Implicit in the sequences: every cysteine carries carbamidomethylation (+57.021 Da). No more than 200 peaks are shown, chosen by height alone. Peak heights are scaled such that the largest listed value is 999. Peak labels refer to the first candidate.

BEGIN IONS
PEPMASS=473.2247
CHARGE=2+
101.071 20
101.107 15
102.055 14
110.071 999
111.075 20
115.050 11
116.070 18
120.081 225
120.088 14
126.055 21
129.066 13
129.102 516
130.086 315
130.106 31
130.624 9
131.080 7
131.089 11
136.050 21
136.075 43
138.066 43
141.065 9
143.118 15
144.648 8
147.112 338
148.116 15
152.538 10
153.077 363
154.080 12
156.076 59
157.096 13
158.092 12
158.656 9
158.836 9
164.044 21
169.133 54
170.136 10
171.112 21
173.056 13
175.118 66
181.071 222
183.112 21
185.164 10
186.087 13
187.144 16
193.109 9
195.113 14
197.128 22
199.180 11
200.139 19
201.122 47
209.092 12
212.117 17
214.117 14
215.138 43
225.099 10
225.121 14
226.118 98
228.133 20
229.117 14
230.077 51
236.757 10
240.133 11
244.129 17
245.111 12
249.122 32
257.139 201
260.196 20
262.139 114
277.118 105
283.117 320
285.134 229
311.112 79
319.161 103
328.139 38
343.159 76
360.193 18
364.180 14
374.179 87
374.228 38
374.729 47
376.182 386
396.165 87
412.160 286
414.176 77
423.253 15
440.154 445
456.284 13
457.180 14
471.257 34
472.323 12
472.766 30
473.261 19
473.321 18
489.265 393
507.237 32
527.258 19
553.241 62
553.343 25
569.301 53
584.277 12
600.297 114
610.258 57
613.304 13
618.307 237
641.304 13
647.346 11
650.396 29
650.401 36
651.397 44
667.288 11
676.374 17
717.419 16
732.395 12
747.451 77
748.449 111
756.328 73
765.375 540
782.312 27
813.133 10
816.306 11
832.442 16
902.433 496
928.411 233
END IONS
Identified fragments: H immonium = 110.071 | y7 = 765.375 | y1-H2O = 129.102 | y5 = 489.265 | y4 = 376.182 | a1 = 153.077 | y1 = 147.112 | y1-NH3 = 130.086 | y6 = 618.307 | F immonium = 120.081 | b1 = 181.071 | y2 = 262.139 | y6-H2O = 600.297 | internal FE = 277.118 | y3 = 319.161 | internal LGGD = 343.159 | internal GGD = 230.077 | b2 = 328.139 | y5-H2O = 471.257 | internal FE-CO = 249.122 | y1-H2O iso1 = 130.106 | internal LG = 171.112 | H immonium iso1 = 111.075 | internal LGG = 228.133 | y2-H2O = 244.129 | internal LG-CO = 143.118 | K immonium = 101.107 | y1 iso1 = 148.116 | b3 = 457.180 | E immonium = 102.055 | internal GD = 173.056 | a1 iso1 = 154.080 | y2-NH3 = 245.111 | internal GG = 115.050
Assignment: (+43.01)-HFELGGDK, 90%
Theoretical neutral mass: 944.4352 Da | Precursor error: -0.4 ppm | Share of listed intensity explained: 55% | Backbone bonds with an ion: 7 of 7 | Residues the ladder does not order: none

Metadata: The biological material was derived from Homo sapiens. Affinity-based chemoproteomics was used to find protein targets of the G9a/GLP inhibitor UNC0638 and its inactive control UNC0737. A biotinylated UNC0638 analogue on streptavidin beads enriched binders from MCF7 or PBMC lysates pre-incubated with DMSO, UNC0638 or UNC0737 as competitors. Experimental condition: strain: peripheral blood mononuclear cells; material: whole cell lysate; extract: affinity pull-down on immobilised UNC0965 (biotinylated UNC0638). The sample was digested using trypsin. The mass spectrometer used for acquisition was Q Exactive. Fragment peaks have been charge-reduced to 1+ wherever their charge could be determined.